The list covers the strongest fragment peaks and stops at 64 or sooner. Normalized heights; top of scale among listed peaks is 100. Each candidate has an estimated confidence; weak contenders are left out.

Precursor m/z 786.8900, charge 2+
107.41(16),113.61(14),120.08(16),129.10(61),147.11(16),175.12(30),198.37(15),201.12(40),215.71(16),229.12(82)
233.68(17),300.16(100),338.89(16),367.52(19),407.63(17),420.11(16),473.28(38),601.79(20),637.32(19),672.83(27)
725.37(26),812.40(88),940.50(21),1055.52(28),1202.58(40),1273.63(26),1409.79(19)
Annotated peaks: b3 (300.16); y7 (812.40); b2 (229.12); a2 (201.12); y10 (1202.58); y4 (473.28); y1 (175.12); y9 (1055.52); y12 2+ (672.83); y6 (725.37); y11 (1273.63); y8 (940.50); y10 2+ (601.79); y11 2+ (637.32); imm. F (120.08)
Likeliest peptide: DLAAFDKSHDQAVR, high
Elemental formula: C67H105N21O23 | Calculated mass: 1571.7692 Da | Precursor mass error: -2.4 ppm | Share of listed intensity explained: 71% | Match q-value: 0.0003 | Organism: Homo sapiens | Order not fixed by the main ion series: D1-L2, H9-D10, Q11-V13

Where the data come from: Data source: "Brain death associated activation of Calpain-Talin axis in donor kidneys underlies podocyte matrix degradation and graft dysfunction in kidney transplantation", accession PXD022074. Organism of origin: Homo sapiens. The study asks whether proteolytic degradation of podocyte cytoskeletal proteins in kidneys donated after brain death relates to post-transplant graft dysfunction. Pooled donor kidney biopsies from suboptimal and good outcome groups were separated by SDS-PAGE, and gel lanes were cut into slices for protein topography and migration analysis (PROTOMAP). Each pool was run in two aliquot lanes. Sample details: run type: fraction series; material: kidney cortex biopsy, pooled; fraction: gel slice 11. The peptides come from proteins digested with trypsin. The mass spectrometer was Q Exactive HF.